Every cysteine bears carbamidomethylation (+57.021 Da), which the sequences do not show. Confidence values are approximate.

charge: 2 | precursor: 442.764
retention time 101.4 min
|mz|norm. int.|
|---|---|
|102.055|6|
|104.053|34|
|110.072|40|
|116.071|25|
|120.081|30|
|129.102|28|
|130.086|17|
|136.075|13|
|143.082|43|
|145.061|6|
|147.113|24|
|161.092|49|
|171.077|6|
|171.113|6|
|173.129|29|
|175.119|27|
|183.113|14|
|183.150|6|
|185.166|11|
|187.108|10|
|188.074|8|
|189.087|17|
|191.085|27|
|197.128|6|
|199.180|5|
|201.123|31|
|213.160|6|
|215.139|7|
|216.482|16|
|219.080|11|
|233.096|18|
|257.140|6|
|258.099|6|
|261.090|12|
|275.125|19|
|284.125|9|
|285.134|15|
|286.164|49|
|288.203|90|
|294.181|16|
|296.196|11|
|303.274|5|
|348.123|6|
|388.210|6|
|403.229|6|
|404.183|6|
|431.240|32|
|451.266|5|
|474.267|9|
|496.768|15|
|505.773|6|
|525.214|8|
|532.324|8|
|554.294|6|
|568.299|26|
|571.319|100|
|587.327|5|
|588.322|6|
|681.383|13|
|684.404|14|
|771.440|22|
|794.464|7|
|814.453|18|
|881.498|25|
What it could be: {"LSLPADIR": "99%"}
Calculated mass: 883.5127 Da
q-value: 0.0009
Neutral mass: 883.513 Da
Order not shown by the fragments: none
Marked peaks: [(175.12, "y1"), (288.20, "y2"), (403.23, "y3"), (474.27, "y4"), (571.32, "y5"), (286.16, "y5^2+"), (684.40, "y6"), (771.44, "y7"), (201.12, "b2"), (554.29, "y5-17"), (183.11, "b2-18"), (296.20, "b3-18"), (173.13, "a2"), (284.13, "internal PAD")]

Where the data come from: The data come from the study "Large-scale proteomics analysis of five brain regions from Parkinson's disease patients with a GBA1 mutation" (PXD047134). Sample: Homo sapiens. Conditions of this sample: material: brain tissue; clinical group: control. Proteins were proteolysed with trypsin. Instrument: Q Exactive HF, HCD.